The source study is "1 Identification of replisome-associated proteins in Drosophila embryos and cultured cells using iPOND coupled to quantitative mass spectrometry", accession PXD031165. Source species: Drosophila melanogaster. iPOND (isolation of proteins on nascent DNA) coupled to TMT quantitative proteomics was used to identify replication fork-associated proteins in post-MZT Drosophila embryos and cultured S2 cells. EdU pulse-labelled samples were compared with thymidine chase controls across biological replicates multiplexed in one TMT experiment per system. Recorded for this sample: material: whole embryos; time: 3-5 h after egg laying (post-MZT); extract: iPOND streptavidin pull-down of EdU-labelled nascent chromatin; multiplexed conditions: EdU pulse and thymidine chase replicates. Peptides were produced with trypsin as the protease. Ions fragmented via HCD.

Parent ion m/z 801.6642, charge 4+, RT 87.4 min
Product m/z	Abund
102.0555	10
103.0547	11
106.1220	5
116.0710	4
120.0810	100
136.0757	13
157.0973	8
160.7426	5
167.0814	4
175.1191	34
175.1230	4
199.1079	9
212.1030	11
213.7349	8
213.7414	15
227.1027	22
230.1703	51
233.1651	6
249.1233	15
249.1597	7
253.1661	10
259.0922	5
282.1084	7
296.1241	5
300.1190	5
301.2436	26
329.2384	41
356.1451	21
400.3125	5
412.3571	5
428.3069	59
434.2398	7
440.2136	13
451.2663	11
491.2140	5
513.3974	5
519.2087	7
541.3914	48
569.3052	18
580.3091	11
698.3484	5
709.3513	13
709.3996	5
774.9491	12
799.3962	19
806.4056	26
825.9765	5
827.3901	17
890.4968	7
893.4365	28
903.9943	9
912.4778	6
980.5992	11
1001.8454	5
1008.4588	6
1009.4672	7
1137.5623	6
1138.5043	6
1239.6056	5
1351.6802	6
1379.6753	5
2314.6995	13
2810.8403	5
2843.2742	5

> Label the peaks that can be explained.
102.0555 -> imm E; 120.0810 -> imm F; 136.0757 -> imm Y; 175.1191 -> y1; 199.1079 -> internal PE-CO; 212.1030 -> internal PN; 227.1027 -> internal PE; 230.1703 -> intact tag; 259.0922 -> internal EE; 282.1084 -> internal PSD-H2O; 300.1190 -> internal PSD; 301.2436 -> a1; 329.2384 -> b1; 356.1451 -> internal PEE; 400.3125 -> a2; 428.3069 -> b2; 434.2398 -> y3-NH3; 440.2136 -> internal PNLD; 451.2663 -> y3; 513.3974 -> a3; 519.2087 -> internal PEEY; 541.3914 -> b3; 580.3091 -> y4; 709.3513 -> y5; 709.3996 -> internal PNLDIR; 774.9491 -> b12 2+; 806.4056 -> y6; 893.4365 -> y7; 903.9943 -> b14 2+; 980.5992 -> b7; 1008.4588 -> y8

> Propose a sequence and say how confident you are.
[TMT6plex]-VVIPNLDIRPSDEEIFEDSPEEYIR
Match confidence: 0.99